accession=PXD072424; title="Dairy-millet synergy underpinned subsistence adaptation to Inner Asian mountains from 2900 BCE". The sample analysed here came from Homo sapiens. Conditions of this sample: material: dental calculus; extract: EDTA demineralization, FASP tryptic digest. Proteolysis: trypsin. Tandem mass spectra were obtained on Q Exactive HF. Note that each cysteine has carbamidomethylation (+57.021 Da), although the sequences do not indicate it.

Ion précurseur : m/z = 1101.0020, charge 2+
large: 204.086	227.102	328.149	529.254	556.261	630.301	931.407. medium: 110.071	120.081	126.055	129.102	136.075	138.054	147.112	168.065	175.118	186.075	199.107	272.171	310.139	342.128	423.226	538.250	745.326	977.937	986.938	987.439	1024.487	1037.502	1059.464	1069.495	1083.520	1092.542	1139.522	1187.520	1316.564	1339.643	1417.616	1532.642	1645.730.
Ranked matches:
- LDPQ[Deamidated]TLDTEQQWDTPCPR [80%]
- LDPQTLDTEQQWDTPCPR as its M+1 isotope [5%]
The extra dalton could be deamidation or an isotope peak.
Taxon: Homo sapiens
Neutral mass: 2199.989 Da
Labelled peaks (best match):
- y1, 175.118
- int. TP, 199.107
- int. PQ[Deamidated], 227.102
- y2, 272.171
- int. PQ[Deamidated]T-H2O, 310.139
- int. PQ[Deamidated]T, 328.149
- int. DPQ[Deamidated], 342.128
- y4, 529.254
- b5-H2O, 538.250
- b5, 556.261
- y5, 630.301
- y6, 745.326
- y7, 931.407
- y16-H2O(2+), 977.937
- y16(2+), 986.938
- y16(2+) isotope, 987.439
- y8, 1059.464
- y9, 1187.520
- y10, 1316.564
- y11, 1417.616
- y12, 1532.642
- y13, 1645.730